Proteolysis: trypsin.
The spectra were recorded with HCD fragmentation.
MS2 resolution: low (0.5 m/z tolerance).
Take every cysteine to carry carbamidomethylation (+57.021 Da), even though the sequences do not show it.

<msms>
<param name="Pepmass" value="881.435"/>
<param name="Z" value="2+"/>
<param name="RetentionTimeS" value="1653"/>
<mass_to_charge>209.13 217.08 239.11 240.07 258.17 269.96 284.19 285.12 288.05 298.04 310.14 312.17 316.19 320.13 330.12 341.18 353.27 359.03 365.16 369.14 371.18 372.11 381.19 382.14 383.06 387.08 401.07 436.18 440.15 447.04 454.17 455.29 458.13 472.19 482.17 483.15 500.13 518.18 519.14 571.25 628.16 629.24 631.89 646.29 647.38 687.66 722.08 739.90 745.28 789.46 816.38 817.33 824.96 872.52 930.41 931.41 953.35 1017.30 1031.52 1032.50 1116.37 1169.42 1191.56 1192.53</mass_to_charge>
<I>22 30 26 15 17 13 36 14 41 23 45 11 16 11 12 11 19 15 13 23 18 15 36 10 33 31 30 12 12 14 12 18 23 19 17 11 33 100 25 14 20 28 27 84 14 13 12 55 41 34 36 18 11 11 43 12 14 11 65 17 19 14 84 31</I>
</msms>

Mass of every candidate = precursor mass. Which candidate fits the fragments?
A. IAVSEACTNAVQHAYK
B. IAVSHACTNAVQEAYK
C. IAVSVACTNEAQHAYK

Result: A, IAVSEACTNAVQHAYK. Matching b and y ions: 19 for A, 8 for B and 10 for C.

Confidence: 0.99
Fragment matches: y4 at 518.18 | y5 at 646.29 | y10 at 1191.56 | y9 at 1031.52 | y13^2 at 739.90 | y2 at 310.14 | y8 at 930.41 | y6 at 745.28 | y3 at 381.19 | b3 at 284.19 | y7 at 816.38 | y14^2 at 789.46 | b5 or y4-H2O at 500.13 | y10+i at 1192.53 | y5-NH3 at 629.24 | y11^2 at 631.89 | y4+i at 519.14 | b4-H2O at 353.27 | a5 at 472.19 | b11 at 1116.37 | b4 at 371.18 | y7+i at 817.33 | y9+i at 1032.50 | b5-H2O at 482.17 | b6 at 571.25 | y5+i at 647.38 | y8+i at 931.41 | b10 at 1017.30 | parent-H2O^2 at 872.52 | y15^2 at 824.96 | y3+i at 382.14